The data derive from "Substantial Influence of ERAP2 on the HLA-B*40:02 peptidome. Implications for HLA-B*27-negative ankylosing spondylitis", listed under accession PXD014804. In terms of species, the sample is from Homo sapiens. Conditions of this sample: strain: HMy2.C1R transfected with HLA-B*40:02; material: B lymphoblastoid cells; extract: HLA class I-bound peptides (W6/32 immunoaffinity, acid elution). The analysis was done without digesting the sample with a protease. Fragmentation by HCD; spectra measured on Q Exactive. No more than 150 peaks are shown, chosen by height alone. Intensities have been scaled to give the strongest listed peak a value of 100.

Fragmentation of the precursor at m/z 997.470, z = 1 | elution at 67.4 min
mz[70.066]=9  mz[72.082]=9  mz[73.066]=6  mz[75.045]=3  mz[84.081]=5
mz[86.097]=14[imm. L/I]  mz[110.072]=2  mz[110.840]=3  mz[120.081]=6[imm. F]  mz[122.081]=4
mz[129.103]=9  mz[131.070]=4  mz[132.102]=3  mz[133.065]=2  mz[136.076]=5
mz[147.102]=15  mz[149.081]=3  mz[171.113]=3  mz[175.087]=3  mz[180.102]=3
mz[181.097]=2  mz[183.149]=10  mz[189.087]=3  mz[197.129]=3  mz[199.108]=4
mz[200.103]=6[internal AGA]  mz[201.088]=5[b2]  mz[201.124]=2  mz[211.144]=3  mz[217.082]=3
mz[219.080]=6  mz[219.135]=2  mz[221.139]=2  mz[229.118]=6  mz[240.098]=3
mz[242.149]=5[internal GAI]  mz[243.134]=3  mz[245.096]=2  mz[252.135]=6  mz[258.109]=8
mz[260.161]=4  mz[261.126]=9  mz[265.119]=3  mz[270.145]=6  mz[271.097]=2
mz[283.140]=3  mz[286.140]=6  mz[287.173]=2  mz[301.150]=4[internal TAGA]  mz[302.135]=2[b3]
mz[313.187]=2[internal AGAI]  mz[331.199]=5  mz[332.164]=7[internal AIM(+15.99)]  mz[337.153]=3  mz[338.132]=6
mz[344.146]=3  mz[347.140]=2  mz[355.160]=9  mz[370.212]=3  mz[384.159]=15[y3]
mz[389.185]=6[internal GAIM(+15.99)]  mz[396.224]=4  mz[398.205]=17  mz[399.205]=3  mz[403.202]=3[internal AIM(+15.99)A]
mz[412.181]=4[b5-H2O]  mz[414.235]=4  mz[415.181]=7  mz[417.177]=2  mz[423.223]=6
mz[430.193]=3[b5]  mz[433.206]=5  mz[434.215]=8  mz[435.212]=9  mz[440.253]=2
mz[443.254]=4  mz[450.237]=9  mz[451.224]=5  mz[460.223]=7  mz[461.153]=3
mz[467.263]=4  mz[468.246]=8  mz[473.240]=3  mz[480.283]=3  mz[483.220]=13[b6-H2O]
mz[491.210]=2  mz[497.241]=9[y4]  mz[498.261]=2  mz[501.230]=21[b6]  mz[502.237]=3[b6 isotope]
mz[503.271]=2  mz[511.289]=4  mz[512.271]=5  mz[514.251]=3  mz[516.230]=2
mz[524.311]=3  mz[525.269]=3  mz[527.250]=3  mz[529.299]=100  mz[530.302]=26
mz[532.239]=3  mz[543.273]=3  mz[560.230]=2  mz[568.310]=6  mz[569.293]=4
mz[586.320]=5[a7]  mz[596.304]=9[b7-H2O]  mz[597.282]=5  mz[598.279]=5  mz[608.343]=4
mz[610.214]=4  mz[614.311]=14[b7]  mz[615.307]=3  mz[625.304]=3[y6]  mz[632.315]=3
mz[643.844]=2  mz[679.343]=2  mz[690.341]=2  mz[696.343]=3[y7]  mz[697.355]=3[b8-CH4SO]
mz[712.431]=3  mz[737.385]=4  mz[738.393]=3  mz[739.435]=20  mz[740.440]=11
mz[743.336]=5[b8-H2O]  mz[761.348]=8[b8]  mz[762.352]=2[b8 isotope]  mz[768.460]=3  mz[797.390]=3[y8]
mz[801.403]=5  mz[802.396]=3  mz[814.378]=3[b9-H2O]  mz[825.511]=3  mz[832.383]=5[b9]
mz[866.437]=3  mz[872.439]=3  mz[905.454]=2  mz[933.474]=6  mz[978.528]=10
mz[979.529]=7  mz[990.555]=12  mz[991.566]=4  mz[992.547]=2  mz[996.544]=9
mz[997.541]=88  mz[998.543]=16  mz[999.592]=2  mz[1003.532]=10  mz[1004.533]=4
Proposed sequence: AETAGAIM(+15.99)AF (high)
Mods: oxidation on M8 | Calculated mass: 996.4586 Da | Matched intensity: 20% | Backbone bonds with an ion: 8 of 9 | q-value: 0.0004 | Measured neutral mass: 996.463 Da | Residues the ladder does not order: A1-E2